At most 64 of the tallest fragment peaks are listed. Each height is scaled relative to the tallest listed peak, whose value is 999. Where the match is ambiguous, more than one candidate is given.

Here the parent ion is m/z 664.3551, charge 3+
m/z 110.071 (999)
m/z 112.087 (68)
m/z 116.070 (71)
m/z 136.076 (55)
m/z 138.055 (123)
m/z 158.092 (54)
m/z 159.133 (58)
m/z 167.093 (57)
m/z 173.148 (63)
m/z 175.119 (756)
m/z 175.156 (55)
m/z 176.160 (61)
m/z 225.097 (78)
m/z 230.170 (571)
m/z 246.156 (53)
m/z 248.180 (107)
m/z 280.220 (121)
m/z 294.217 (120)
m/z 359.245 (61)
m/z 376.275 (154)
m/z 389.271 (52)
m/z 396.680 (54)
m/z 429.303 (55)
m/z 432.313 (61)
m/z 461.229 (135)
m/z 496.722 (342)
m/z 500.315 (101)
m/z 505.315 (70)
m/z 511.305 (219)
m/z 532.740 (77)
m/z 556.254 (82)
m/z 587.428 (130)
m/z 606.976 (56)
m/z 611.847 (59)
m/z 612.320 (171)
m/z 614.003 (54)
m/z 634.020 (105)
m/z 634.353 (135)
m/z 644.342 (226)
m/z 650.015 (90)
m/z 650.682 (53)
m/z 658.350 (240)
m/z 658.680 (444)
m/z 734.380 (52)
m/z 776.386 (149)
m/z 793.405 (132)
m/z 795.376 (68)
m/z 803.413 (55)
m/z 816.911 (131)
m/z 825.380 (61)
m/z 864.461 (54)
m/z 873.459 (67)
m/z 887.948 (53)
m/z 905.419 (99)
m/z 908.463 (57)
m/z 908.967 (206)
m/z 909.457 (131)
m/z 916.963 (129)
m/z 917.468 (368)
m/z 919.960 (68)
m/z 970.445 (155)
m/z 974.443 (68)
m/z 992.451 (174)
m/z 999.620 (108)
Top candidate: [+229.1629]-K[+229.1629]PVTDAENC[+57.0215]HLAR with a sodium ion in place of a proton (+21.982 Da) (unlocalised), probability 40%
Precursor neutral mass: 1990.043 Da
Matched peaks:
* 110.071 = immonium H
* 112.087 = immonium R-NH3
* 158.092 = y1-NH3
* 175.119 = y1
* 230.170 = cleaved tag
* 246.156 = y2
* 294.217 = b1++
* 359.245 = y3
* 496.722 = y8++
* 500.315 = b5++
* 587.428 = b1
* 658.350 = prec-H2O+++
* 658.680 = prec-NH3+++
* 816.911 = b10++
* 864.461 = b11-H2O++
* 873.459 = b11++
* 908.967 = b12++
* 999.620 = b5

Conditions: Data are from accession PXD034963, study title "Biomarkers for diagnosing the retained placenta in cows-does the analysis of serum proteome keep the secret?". The origin of the sample is Bos taurus. Serum proteins (35 µg) reduced with DTT, alkylated with iodoacetamide, acetone-precipitated, trypsin-digested, TMT sixplex labelled with pooled internal standard; nanoLC on C18 50 cm column, 120 min gradient, Q Exactive DDA. Experimental condition: material: serum; time: 12-24 h after calving; mixed groups: retained placenta and physiologic puerperium samples plus pooled internal standard. Peptides were generated by digestion with trypsin. Mass spectrometer: Q Exactive.